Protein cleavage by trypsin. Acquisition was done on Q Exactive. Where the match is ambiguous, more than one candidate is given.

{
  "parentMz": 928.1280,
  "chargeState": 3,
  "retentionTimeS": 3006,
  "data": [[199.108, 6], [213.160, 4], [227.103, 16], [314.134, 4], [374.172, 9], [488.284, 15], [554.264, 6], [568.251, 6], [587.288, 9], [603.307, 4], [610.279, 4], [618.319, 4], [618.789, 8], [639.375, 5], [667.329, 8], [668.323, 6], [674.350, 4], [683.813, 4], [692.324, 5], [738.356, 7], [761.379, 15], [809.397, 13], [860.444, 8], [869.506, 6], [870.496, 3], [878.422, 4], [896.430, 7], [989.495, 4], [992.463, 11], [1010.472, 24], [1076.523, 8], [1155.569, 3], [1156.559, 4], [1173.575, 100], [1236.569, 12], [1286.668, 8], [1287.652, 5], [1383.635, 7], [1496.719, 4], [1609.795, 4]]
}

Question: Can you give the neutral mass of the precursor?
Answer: It is 2781.362 Da, since (m/z − 1.00728) × 3 gives that value.

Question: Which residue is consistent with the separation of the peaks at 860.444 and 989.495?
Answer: The two peaks differ by 129.051; this matches glutamate (E), residue mass 129.043.

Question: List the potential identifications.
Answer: DIAMHVAASNPEFLLPSEVSADAIER
Conf.: 99%

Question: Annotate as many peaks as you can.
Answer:
  199.108 internal-PE-CO
  227.103 internal-PE
  314.134 internal-PSE
  374.172 internal-PEF
  488.284 y4
  554.264 b11 2+
  568.251 b5
  587.288 y11 2+
  603.307 y5
  610.279 b12-NH3 2+
  618.789 b12 2+
  667.329 b6
  674.350 y6
  683.813 b13-NH3 2+
  692.324 b13 2+
  738.356 b7
  761.379 y7
  809.397 b8
  860.444 y8
  878.422 b9-H2O
  896.430 b9
  989.495 y9
  992.463 b10-H2O
  1010.472 b10
  1076.523 y10
  1155.569 y11-H2O
  1156.559 y11-NH3
  1173.575 y11
  1236.569 b12
  1286.668 y12
  1383.635 b13
  1496.719 b14
  1609.795 b15

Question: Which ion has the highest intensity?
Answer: The signal at m/z 1173.575 is annotated y11: the last 11 residues (PSEVSADAIER), charge 1+.

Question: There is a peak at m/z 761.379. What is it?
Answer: The peak at m/z 761.379 belongs to y7, i.e. the last 7 residues (SADAIER), charge 1+.

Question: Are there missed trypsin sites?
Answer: Zero.

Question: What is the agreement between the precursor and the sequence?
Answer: Calculated m/z: 928.1287; error: -0.8 ppm.